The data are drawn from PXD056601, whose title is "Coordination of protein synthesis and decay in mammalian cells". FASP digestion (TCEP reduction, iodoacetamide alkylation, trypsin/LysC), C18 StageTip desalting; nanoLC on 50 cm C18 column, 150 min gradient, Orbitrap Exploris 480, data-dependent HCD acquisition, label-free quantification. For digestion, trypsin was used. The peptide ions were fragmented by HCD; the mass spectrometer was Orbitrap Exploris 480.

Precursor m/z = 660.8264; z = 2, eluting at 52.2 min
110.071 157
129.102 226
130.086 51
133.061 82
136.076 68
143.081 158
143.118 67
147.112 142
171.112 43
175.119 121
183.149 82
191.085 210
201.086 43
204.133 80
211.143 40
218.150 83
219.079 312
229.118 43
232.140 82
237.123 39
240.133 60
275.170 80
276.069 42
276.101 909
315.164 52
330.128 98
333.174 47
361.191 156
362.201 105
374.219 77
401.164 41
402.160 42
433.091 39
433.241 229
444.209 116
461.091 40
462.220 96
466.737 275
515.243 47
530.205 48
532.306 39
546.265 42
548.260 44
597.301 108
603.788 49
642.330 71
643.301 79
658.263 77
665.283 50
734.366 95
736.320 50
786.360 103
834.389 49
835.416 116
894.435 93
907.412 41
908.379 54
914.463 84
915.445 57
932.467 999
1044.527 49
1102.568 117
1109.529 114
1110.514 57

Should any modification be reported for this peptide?
No.

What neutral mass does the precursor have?
Take the m/z, subtract 1.00728, multiply what remains by 2, and you get 1319.638 Da.

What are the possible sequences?
SMGLPTSDEQKK, firm

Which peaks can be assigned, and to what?
| m/z | ion |
|---|---|
| 129.102 | y1-H2O |
| 130.086 | y1-NH3 |
| 143.118 | internal GL-CO |
| 147.112 | y1 |
| 171.112 | internal GL |
| 183.149 | internal LP-CO |
| 191.085 | a2 |
| 211.143 | internal LP |
| 219.079 | b2 |
| 276.101 | b3 |
| 401.164 | internal PTSD |
| 466.737 | y8 2+ |
| 530.205 | internal PTSDE |
| 532.306 | y4 |
| 658.263 | internal PTSDEQ |
| 734.366 | y6 |
| 835.416 | y7 |
| 914.463 | y8-H2O |
| 915.445 | y8-NH3 |
| 932.467 | y8 |
| 1102.568 | y10 |

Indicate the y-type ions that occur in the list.
y1, y4, y6, y7, y8 and y10.